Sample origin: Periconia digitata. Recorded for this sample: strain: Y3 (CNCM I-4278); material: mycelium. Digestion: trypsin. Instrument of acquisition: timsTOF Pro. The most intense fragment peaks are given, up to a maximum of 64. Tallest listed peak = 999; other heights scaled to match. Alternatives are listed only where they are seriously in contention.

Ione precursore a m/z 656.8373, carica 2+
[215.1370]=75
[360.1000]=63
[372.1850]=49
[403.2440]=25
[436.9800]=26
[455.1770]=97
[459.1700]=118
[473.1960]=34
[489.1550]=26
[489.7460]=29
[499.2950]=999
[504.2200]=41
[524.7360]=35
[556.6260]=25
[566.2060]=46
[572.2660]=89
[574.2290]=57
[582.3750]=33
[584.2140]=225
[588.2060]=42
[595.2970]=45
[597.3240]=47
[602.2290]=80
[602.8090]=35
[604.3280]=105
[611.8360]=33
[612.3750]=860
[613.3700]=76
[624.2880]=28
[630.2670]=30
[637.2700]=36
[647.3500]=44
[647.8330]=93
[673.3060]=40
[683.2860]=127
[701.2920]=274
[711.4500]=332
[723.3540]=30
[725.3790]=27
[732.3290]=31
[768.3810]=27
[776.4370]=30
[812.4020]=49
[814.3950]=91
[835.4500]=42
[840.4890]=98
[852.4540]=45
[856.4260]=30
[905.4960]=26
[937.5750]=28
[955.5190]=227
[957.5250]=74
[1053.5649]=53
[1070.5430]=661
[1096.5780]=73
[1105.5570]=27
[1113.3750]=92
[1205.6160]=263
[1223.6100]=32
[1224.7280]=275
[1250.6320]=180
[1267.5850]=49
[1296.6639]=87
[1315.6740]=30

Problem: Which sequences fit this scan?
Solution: EIDDEVLPNLR
Estimated probability: 99%

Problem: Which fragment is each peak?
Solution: 499.2950 [y(4)], 612.3750 [y(5)], 1070.5430 [y(9)], 711.4500 [y(6)], 701.2920 [b(6)], 955.5190 [y(8)], 584.2140 [b(5)-H2O], 683.2860 [b(6)-H2O], 459.1700 [int. DDEV], 840.4890 [y(7)], 455.1770 [b(4)-H2O], 647.8330 [parent-H2O(2+)], 814.3950 [b(7)], 602.2290 [b(5)], 215.1370 [a(2)], 360.1000 [int. DDE], 673.3060 [a(6)], 473.1960 [b(4)]